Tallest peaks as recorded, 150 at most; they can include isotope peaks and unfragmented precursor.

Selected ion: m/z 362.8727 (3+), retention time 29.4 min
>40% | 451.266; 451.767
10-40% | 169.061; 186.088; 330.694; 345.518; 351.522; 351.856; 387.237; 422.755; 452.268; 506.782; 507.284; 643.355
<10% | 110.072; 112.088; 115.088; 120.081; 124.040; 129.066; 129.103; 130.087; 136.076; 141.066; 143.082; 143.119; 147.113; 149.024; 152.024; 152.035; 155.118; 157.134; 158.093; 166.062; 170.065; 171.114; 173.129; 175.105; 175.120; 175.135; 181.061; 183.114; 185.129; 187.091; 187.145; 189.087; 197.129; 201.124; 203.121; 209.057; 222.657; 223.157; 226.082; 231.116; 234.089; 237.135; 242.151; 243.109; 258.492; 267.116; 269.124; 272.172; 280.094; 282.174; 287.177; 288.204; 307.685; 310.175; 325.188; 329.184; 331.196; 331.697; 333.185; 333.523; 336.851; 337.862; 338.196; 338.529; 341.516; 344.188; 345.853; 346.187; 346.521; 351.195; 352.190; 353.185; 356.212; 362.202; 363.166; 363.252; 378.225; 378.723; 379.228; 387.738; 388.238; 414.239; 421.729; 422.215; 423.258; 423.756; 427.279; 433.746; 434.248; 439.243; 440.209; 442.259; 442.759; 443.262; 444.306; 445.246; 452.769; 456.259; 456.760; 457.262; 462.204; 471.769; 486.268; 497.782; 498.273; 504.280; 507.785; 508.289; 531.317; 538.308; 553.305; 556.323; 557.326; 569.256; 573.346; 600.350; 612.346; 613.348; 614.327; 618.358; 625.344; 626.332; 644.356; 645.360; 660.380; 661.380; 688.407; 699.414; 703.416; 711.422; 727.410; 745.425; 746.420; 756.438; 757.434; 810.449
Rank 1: GQGALSERLR
Probability: 0.99
Modifications: none
Precursor mass error: +1.9 ppm
Explained intensity: 73%
Protein: Receptor expression-enhancing protein 1 (REEP1, Q9H902)
Protein positions: 140-149
Protein's organism: Homo sapiens
Precursor neutral mass: 1085.596 Da
Order not shown by the fragments: G1-Q2
Assignments:
- 451.266: y8^2
- 451.767: y8^2 M+1
- 506.782: y9-NH3^2
- 507.284: y9-NH3^2 M+1
- 387.237: y6^2
- 330.694: y5^2
- 169.061: b2-NH3
- 452.268: y8^2 M+2
- 643.355: y5-NH3
- 186.088: b2
- 422.755: y7^2
- 129.066: int(GA)
- 175.120: y1
- 387.738: y6^2 M+1
- 423.258: y7^2 M+1
- 507.785: y9-NH3^2 M+2
- 222.657: y3^2
- 331.196: y5^2 M+1
- 644.356: y5-NH3 M+1
- 556.323: y4-NH3
- 756.438: y6-NH3
- 442.259: y8-H2O^2
- 452.769: y8^2 M+3
- 378.723: y6-NH3^2
- 660.380: y5
- 442.759: y8-H2O^2 M+1
- 288.204: y2
- 242.151: int(GAL)
- 158.093: a2
- 427.279: y3-NH3
- 557.326: y4-NH3 M+1
- 201.124: int(LS)
- 157.134: int(AL-CO)
- 388.238: y6^2 M+2
- 508.289: y9-NH3^2 M+3
- 223.157: y3^2 M+1
- 287.177: y4^2
- 423.756: y7^2 M+2
- 331.697: y5^2 M+2
- 226.082: b3-NH3
- 243.109: b3
- 183.114: int(LS-H2O)
- 112.088: imm. R-NH3
- 329.184: int(GALS)
- 173.129: int(LS-CO)
- 645.360: y5-NH3 M+2
- 444.306: y3
- 170.065: b2-NH3 M+1
- 443.262: y8-H2O^2 M+2
- 486.268: int(LSER)
- 414.239: y7-NH3^2
- 661.380: y5 M+1
- 185.129: int(AL)
- 187.091: b2 M+1
- 282.174: y7^3
- 379.228: y6-NH3^2 M+1
- 573.346: y4

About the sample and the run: Derived from Homo sapiens. Cleavage enzyme: trypsin. Acquired with HCD fragmentation.